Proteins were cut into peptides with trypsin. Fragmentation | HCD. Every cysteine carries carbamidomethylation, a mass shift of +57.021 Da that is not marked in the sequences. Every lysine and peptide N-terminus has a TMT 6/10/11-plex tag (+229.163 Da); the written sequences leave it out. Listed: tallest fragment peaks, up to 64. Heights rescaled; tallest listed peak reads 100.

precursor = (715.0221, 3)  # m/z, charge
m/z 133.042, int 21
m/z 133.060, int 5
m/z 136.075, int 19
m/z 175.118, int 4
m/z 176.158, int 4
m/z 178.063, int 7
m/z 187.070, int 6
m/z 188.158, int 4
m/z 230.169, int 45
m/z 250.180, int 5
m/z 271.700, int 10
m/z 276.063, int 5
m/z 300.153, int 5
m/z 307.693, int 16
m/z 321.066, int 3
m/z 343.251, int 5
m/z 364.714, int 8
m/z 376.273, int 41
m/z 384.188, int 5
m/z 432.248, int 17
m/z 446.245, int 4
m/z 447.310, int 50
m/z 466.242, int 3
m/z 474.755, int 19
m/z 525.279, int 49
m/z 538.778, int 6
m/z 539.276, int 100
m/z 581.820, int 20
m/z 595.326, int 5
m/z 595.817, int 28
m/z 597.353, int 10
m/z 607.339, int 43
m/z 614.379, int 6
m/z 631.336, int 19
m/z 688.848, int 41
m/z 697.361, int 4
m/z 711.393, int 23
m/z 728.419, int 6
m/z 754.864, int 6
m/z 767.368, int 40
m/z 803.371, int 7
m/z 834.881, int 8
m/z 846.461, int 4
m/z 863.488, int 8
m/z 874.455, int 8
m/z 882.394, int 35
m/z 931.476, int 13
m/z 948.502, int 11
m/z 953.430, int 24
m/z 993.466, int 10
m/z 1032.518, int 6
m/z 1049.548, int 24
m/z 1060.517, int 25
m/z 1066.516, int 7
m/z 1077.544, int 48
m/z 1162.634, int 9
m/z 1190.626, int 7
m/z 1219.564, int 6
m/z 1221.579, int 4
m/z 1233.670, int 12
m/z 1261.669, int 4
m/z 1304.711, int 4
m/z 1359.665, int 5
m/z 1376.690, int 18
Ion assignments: imm(C(cam)) at 133.042 | imm(Y) at 136.075 | int. GE at 187.070 | intact tag at 230.169 | b2++ at 250.180 | int. DC at 276.063 | int. GEL at 300.153 | b3++ at 307.693 | int. CC at 321.066 | b1 at 343.251 | b4++ at 364.714 | y1 at 376.273 | y4++ at 384.188 | b5++ at 446.245 | y2 at 447.310 | b6-NH3++ at 466.242 | b6++ at 474.755 | b7++ at 539.276 | b8++ at 595.817 | b3-NH3 at 597.353 | y3 at 607.339 | b3 at 614.379 | b9++ at 631.336 | b10++ at 688.848 | b4-NH3 at 711.393 | b4 at 728.419 | y4 at 767.368 | b5-NH3 at 874.455 | y5 at 882.394 | b6-NH3 at 931.476 | b6 at 948.502 | y6 at 953.430 | a7 at 1049.548 | b7-NH3 at 1060.517 | y7 at 1066.516 | b7 at 1077.544 | a8 at 1162.634 | b8 at 1190.626 | a9 at 1233.670 | b9 at 1261.669 | b10-NH3 at 1359.665 | b10 at 1376.690
Putative peptide: LRDNYGELADCCAK 0.99
Precursor mass error: -7.4 ppm
Share of listed intensity explained: 81%
Bonds covered: 13 of 13
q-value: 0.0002
Measured neutral mass: 2142.044 Da